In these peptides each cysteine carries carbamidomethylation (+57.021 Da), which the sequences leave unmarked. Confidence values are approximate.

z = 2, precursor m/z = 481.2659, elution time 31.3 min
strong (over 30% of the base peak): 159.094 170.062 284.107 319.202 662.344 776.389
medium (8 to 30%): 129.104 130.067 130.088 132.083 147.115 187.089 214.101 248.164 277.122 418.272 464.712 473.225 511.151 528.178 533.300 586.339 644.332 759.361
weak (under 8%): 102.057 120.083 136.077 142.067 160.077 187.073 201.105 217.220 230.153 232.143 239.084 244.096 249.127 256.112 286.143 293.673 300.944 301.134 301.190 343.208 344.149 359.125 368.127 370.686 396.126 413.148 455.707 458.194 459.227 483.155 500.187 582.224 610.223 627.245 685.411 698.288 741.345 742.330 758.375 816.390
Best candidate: FEVPKEGR
Match probability: 75%
Not ruled out: none in contention
Neutral mass: 960.517 Da
Identified fragments: 102.057 immonium E; 120.083 immonium F; 232.143 y2; 249.127 a2; 277.122 b2; 293.673 y5^2; 343.208 y6^2; 586.339 y5; 685.411 y6
Further peaks fit a co-eluting peptide: WNEDVATK, 2+, precursor 481.74. Ions: 147.115 y1; 248.164 y2; 301.134 b2; 319.202 y3; 418.272 y4; 533.300 y5; 662.344 y6; 776.389 y7

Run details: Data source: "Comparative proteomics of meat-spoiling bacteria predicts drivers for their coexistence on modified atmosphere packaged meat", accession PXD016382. Recorded for this sample: material: bacterial cells; medium: meat simulation medium; time: exponential growth phase. Digest: trypsin. MS instrument: Q Exactive HF-X | fragmentation: HCD.